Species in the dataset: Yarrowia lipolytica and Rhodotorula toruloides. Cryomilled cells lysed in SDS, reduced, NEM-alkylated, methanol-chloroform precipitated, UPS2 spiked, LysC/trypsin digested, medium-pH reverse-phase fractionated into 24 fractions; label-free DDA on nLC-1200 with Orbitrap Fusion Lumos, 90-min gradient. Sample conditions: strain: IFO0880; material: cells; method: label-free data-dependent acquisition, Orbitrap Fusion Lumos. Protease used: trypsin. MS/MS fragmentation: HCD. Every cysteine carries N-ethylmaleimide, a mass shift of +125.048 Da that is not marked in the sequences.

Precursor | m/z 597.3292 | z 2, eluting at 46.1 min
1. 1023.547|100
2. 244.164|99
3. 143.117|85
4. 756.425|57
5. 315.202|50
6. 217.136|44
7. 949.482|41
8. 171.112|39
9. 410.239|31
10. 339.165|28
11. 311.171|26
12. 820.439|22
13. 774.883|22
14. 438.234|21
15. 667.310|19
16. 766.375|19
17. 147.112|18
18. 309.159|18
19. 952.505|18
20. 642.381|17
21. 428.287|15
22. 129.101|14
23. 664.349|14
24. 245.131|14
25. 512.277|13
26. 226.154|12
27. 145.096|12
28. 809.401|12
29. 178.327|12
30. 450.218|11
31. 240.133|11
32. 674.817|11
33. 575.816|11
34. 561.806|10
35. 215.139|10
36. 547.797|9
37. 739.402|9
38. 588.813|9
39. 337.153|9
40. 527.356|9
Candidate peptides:
1. AVAN(-17.03)VNDVIAPK - 0.75
2. something unlisted - 0.25
Measured neutral mass: 1192.644 Da
Annotated peaks:
129.101 y1-H2O
143.117 a2
147.112 y1
171.112 b2
226.154 y2-H2O
244.164 y2
311.171 a4
315.202 y3
339.165 b4
410.239 a5
428.287 y4
438.234 b5
512.277 y10(2+)
527.356 y5
561.806 y11(2+)
588.813 precursor-NH3(2+)
642.381 y6
667.310 b7
739.402 y7-NH3
756.425 y7
766.375 b8
952.505 y9
1023.547 y10